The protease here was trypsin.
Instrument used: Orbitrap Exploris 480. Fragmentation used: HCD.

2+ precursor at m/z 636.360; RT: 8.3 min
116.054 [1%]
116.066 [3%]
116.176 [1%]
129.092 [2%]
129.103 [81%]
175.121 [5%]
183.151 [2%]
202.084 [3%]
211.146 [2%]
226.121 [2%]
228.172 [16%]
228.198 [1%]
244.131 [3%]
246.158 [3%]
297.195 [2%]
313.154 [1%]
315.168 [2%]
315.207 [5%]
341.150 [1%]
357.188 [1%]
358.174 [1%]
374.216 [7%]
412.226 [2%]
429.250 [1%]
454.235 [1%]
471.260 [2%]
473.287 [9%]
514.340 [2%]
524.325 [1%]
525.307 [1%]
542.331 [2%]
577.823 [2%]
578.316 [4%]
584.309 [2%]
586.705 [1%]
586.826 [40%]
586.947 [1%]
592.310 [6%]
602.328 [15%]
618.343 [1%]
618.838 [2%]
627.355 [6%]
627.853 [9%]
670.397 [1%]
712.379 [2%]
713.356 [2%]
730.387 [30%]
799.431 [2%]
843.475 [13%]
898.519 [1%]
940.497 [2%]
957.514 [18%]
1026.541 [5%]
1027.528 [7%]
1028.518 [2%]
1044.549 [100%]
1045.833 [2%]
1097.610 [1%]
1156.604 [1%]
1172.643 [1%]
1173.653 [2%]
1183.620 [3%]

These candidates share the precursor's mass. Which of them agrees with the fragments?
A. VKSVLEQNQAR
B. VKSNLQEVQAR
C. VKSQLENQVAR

Option B: VKSNLQEVQAR. Match counts for b and y ions: 11 for A, 18 for B and 12 for C.

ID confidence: very strong
What each peak is: y1 at 175.121, internal-SN at 202.084, b2-NH3 at 211.146, b2 at 228.172, y2 at 246.158, b3-H2O at 297.195, internal-SNL at 315.168, b3 at 315.207, y3-NH3 at 357.188, y3 at 374.216, b4-NH3 at 412.226, b4 at 429.250, y4 at 473.287, a5 at 514.340, b5-H2O at 524.325, b5-NH3 at 525.307, b5 at 542.331, y10-H2O++ at 577.823, y10-NH3++ at 578.316, y10++ at 586.826, y5 at 602.328, prec-H2O++ at 627.355, prec-NH3++ at 627.853, b6 at 670.397, y6-H2O at 712.379, y6-NH3 at 713.356, y6 at 730.387, b7 at 799.431, y7 at 843.475, y8-NH3 at 940.497, y8 at 957.514, y9-H2O at 1026.541, y9-NH3 at 1027.528, y9 at 1044.549, b10 at 1097.610, y10 at 1172.643, y10 iso1 at 1173.653